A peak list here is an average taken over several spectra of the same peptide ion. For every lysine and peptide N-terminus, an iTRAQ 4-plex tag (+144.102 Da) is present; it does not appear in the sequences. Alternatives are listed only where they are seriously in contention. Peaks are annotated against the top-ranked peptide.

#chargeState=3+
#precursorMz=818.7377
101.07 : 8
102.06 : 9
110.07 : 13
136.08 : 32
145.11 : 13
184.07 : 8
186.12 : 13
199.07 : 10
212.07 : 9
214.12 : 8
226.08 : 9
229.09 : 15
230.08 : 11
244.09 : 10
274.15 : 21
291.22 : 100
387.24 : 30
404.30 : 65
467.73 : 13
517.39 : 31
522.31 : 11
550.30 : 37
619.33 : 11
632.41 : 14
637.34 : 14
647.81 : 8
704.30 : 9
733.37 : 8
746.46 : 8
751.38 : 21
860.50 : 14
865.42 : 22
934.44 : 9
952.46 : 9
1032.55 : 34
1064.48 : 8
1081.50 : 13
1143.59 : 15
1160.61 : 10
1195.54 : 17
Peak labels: 101.07 immonium Q, 102.06 immonium E, 136.08 immonium Y, 145.11 cleaved tag, 186.12 internal NV-CO, 214.12 internal NV, 226.08 internal EN-H2O, 229.09 internal NN, 230.08 internal DN, 244.09 internal EN, 274.15 b1, 291.22 y1, 387.24 b2, 404.30 y2, 517.39 y3, 522.31 a3, 550.30 b3, 619.33 b4-H2O, 632.41 y4, 637.34 b4, 733.37 b5-H2O, 746.46 y5, 751.38 b5, 860.50 y6, 865.42 b6, 934.44 b7-H2O, 952.46 b7, 1032.55 y8, 1064.48 b8-NH3, 1081.50 b8, 1143.59 y9-NH3, 1160.61 y9, 1195.54 b9
Call: EIYSNNSENVQGDNNDIIK
Confidence: 99%
Other candidates: nothing close
Chemical formula: C97[13C]6H164N28[15N]2O39
Monoisotopic mass: 2453.1914 Da
Order not shown by the fragments: G12-D13

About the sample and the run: Source organism: Plasmodium falciparum. Fragmented using HCD.